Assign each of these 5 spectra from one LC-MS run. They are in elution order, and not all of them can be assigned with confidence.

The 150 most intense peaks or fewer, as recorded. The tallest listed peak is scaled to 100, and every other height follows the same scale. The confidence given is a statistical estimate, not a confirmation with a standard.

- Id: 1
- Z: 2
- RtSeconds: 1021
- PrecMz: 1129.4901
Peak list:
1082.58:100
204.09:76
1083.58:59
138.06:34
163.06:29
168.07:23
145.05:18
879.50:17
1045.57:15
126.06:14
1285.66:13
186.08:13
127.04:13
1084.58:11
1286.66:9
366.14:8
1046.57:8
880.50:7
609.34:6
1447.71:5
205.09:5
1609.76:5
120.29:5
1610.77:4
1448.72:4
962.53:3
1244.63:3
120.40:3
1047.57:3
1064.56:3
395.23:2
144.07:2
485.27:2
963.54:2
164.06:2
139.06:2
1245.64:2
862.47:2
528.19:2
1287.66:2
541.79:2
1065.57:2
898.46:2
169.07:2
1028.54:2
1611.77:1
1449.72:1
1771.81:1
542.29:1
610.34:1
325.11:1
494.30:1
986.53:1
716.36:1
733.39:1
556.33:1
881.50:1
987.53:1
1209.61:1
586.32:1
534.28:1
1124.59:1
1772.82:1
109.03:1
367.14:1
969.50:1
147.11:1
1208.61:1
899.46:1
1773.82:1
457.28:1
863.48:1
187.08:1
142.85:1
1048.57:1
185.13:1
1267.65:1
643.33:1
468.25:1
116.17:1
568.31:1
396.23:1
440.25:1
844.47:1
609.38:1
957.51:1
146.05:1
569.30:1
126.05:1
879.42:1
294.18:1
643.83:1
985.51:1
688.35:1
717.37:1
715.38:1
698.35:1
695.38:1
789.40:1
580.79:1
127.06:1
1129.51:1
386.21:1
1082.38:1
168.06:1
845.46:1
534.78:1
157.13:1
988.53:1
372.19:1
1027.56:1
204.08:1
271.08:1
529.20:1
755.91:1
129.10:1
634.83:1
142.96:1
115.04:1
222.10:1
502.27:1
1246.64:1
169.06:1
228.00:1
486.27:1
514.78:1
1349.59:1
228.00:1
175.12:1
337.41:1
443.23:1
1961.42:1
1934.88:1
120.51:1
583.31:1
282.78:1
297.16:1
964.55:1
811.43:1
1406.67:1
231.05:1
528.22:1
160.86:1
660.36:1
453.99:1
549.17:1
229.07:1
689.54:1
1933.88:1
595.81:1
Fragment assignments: [(395.23, "y3"), (494.30, "y4"), (485.27, "b5"), (733.39, "b7"), (129.10, "y1-H2O"), (716.36, "b7-NH3"), (457.28, "a5"), (138.06, "HexNAc fragment oxonium"), (144.07, "HexNAc fragment oxonium"), (168.07, "HexNAc-2H2O oxonium"), (186.08, "HexNAc-H2O oxonium"), (204.09, "HexNAc oxonium"), (366.14, "HexHexNAc oxonium"), (528.19, "Hex2HexNAc oxonium"), (541.79, "Y1(2+)"), (879.50, "Y0"), (1082.58, "Y1"), (1285.66, "Y2"), (1447.71, "Y3"), (1609.76, "Y4"), (1771.81, "Y5"), (372.19, "ASNV internal"), (139.06, "HexNAc fragment oxonium M+1"), (169.07, "HexNAc-2H2O oxonium M+1"), (187.08, "HexNAc-H2O oxonium M+1"), (205.09, "HexNAc oxonium M+1"), (367.14, "HexHexNAc oxonium M+1"), (396.23, "y3 M+1"), (486.27, "b5 M+1"), (529.20, "Hex2HexNAc oxonium M+1"), (542.29, "Y1(2+) M+1"), (717.37, "b7-NH3 M+1"), (880.50, "Y0 M+1"), (881.50, "Y0 M+2"), (1083.58, "Y1 M+1"), (1084.58, "Y1 M+2"), (1286.66, "Y2 M+1"), (1287.66, "Y2 M+2"), (1448.72, "Y3 M+1"), (1449.72, "Y3 M+2"), (1610.77, "Y4 M+1"), (1611.77, "Y4 M+2"), (1772.82, "Y5 M+1"), (1773.82, "Y5 M+2")]
Rank 1: LASN(+1378.48)VTFK (90%)
Modifications: an N-glycan of composition HexNAc2Hex6 on N4
Source protein: Adhesion G protein-coupled receptor E5 (Adgre5, Q9Z0M6)
Protein positions: 458-465

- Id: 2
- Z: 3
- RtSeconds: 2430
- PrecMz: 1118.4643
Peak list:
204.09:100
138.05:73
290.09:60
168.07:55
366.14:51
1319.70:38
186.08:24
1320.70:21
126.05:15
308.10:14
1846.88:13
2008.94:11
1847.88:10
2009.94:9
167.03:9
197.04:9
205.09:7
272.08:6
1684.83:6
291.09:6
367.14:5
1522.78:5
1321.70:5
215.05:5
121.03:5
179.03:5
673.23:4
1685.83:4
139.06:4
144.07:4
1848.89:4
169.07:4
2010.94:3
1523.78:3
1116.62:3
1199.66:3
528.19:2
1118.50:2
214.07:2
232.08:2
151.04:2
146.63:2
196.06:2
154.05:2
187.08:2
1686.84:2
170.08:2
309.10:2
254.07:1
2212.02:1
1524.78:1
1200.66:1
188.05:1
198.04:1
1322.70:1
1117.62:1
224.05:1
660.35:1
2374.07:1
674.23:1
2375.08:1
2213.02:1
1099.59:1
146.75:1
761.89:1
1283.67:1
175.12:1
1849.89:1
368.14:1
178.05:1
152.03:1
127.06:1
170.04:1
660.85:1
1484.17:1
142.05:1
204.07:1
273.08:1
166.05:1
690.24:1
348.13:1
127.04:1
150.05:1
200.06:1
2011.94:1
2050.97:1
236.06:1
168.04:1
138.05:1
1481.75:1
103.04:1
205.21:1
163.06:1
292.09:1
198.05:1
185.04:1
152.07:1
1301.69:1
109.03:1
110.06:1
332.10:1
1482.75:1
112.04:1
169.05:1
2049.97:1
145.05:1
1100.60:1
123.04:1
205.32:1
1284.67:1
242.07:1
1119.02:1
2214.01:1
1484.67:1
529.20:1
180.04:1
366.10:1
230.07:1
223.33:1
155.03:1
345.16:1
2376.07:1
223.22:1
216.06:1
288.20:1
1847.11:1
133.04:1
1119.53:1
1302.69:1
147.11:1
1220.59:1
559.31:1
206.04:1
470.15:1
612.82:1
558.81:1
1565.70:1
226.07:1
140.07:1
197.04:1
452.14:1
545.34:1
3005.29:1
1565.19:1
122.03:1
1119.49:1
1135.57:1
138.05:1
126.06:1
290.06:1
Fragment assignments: no assignments
Rank 1: none found

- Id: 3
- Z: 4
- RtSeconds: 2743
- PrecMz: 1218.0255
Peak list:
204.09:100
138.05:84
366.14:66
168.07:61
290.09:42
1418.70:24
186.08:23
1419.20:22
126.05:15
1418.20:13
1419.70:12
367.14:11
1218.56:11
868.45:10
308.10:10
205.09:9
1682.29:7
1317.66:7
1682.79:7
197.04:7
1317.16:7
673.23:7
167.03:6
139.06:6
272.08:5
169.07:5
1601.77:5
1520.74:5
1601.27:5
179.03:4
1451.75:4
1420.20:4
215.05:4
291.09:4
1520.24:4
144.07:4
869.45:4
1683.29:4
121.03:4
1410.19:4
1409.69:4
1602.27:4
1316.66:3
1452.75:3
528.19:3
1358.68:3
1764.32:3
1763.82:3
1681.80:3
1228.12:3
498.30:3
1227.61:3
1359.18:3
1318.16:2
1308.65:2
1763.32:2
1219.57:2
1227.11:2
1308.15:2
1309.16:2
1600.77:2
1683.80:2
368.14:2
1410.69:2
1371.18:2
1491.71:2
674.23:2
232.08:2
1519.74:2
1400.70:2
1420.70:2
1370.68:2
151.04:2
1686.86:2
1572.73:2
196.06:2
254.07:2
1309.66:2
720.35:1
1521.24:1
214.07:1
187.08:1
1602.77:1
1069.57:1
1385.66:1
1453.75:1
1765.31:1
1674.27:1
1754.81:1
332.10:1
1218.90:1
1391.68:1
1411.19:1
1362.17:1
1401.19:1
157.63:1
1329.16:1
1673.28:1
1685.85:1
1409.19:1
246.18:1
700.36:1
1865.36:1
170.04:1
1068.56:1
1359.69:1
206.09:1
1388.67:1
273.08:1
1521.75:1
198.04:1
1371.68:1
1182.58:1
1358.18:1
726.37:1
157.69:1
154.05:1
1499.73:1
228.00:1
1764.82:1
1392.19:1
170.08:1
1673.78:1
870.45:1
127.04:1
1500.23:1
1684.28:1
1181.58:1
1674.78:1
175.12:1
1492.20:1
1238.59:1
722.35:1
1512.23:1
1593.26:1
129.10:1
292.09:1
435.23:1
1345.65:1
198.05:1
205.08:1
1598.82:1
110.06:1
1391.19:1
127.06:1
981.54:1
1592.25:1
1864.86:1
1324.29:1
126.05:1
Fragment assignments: [(498.30, "y4"), (700.36, "y6"), (868.45, "y8"), (1068.56, "y10"), (1451.75, "y14"), (1685.85, "y16"), (720.35, "b6"), (129.10, "y1-H2O"), (138.05, "HexNAc fragment oxonium"), (144.07, "HexNAc fragment oxonium"), (168.07, "HexNAc-2H2O oxonium"), (186.08, "HexNAc-H2O oxonium"), (204.09, "HexNAc oxonium"), (290.09, "NeuGc-H2O oxonium"), (308.10, "NeuGc oxonium"), (366.14, "HexHexNAc oxonium"), (528.19, "Hex2HexNAc oxonium"), (1316.66, "Y0(2+)"), (1418.20, "Y1(2+)"), (1519.74, "Y2(2+)"), (1600.77, "Y3(2+)"), (1681.80, "Y4(2+)"), (139.06, "HexNAc fragment oxonium M+1"), (169.07, "HexNAc-2H2O oxonium M+1"), (187.08, "HexNAc-H2O oxonium M+1"), (205.09, "HexNAc oxonium M+1"), (206.09, "HexNAc oxonium M+2"), (291.09, "NeuGc-H2O oxonium M+1"), (292.09, "NeuGc-H2O oxonium M+2"), (367.14, "HexHexNAc oxonium M+1"), (368.14, "HexHexNAc oxonium M+2"), (869.45, "y8 M+1"), (870.45, "y8 M+2"), (1069.57, "y10 M+1"), (1317.16, "Y0(2+) M+1"), (1317.66, "Y0(2+) M+2"), (1318.16, "Y0(2+) M+3"), (1418.70, "Y1(2+) M+1"), (1419.20, "Y1(2+) M+2"), (1419.70, "Y1(2+) M+3"), (1452.75, "y14 M+1"), (1453.75, "y14 M+2"), (1520.24, "Y2(2+) M+1"), (1520.74, "Y2(2+) M+2"), (1521.24, "Y2(2+) M+3"), (1601.27, "Y3(2+) M+1"), (1601.77, "Y3(2+) M+2"), (1602.27, "Y3(2+) M+3"), (1682.29, "Y4(2+) M+1"), (1682.79, "Y4(2+) M+2"), (1683.29, "Y4(2+) M+3"), (1686.86, "y16 M+1")]
Rank 1: C(+57.02)FANKVN(+2236.76)LSFPSAQSLPASDTHLK (90%)
Modifications: carbamidomethylation on C1 and an N-glycan of composition HexNAc4Hex5NeuGc2 on N7
Source protein: Pregnancy zone protein (Pzp, Q61838)
Protein positions: 562-585

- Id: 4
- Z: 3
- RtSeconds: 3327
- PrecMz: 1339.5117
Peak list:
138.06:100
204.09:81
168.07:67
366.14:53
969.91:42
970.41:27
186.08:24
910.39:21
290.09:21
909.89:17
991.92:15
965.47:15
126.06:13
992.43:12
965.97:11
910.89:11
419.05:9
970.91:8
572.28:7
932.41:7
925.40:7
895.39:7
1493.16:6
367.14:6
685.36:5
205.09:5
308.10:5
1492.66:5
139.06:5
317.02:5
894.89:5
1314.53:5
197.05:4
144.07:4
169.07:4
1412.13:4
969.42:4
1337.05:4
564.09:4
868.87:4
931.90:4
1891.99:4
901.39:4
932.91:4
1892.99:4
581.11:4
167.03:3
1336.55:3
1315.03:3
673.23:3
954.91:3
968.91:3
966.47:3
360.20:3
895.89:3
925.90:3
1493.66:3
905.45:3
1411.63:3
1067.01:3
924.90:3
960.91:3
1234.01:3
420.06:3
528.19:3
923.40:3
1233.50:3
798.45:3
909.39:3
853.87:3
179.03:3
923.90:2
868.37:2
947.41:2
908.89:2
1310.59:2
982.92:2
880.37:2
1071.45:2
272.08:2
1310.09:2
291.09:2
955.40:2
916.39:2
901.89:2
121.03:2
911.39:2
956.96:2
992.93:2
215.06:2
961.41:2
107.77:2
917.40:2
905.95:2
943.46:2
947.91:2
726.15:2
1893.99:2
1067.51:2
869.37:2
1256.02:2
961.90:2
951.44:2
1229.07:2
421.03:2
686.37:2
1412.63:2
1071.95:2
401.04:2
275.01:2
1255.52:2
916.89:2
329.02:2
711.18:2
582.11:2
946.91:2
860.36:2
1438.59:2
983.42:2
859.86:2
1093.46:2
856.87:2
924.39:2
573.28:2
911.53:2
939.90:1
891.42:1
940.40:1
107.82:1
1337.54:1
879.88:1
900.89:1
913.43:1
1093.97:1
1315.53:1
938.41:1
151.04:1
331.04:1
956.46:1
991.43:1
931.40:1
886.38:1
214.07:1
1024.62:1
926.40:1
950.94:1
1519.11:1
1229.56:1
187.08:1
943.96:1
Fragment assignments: [(360.20, "y3"), (572.28, "y5"), (685.36, "y6"), (943.46, "y9"), (138.06, "HexNAc fragment oxonium"), (144.07, "HexNAc fragment oxonium"), (168.07, "HexNAc-2H2O oxonium"), (186.08, "HexNAc-H2O oxonium"), (204.09, "HexNAc oxonium"), (290.09, "NeuGc-H2O oxonium"), (308.10, "NeuGc oxonium"), (366.14, "HexHexNAc oxonium"), (528.19, "Hex2HexNAc oxonium"), (931.40, "Y2(2+)"), (1093.46, "Y4(2+)"), (139.06, "HexNAc fragment oxonium M+1"), (169.07, "HexNAc-2H2O oxonium M+1"), (187.08, "HexNAc-H2O oxonium M+1"), (205.09, "HexNAc oxonium M+1"), (291.09, "NeuGc-H2O oxonium M+1"), (367.14, "HexHexNAc oxonium M+1"), (573.28, "y5 M+1"), (686.37, "y6 M+1"), (1093.97, "Y4(2+) M+1")]
Rank 1: HM(+15.99)MPN(+2560.87)GSLPDANR (90%)
Modifications: oxidation on M2 and an N-glycan of composition HexNAc4Hex7NeuGc2 on N5
Source protein: Sphingomyelin phosphodiesterase (Smpd1, Q3UG03)
Protein positions: 607-619

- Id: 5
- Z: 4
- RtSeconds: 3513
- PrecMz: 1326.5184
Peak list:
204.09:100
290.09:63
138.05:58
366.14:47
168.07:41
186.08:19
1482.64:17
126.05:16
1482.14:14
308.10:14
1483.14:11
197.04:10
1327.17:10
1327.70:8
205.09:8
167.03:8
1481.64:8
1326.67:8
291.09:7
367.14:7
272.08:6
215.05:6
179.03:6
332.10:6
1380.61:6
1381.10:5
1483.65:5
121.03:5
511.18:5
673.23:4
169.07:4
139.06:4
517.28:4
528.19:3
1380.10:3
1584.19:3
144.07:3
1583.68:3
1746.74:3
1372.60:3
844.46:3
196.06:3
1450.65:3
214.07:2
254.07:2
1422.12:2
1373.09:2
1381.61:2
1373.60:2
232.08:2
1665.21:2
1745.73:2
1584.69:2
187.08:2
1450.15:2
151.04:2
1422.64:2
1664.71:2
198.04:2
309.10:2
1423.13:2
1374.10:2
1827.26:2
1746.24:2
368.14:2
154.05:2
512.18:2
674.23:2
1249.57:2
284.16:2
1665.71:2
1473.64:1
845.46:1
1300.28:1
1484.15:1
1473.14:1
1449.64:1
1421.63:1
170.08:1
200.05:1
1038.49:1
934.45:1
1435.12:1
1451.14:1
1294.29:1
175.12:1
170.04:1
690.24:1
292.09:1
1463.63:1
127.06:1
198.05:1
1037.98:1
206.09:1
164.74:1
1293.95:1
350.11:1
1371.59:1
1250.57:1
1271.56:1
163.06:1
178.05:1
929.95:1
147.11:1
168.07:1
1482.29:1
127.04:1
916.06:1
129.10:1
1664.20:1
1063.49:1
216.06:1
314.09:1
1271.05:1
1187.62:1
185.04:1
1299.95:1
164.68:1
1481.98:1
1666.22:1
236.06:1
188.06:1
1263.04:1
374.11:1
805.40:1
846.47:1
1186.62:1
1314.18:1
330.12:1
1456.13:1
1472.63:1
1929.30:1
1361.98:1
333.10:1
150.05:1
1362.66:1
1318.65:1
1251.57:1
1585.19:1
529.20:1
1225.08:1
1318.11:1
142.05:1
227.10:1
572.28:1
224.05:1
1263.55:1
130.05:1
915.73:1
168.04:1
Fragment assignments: no assignments
Rank 1: unidentified

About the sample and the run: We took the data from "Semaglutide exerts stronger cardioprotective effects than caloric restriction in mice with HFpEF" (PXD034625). Organism of origin: Mus musculus. Digestion protease: trypsin. Fragmentation: HCD.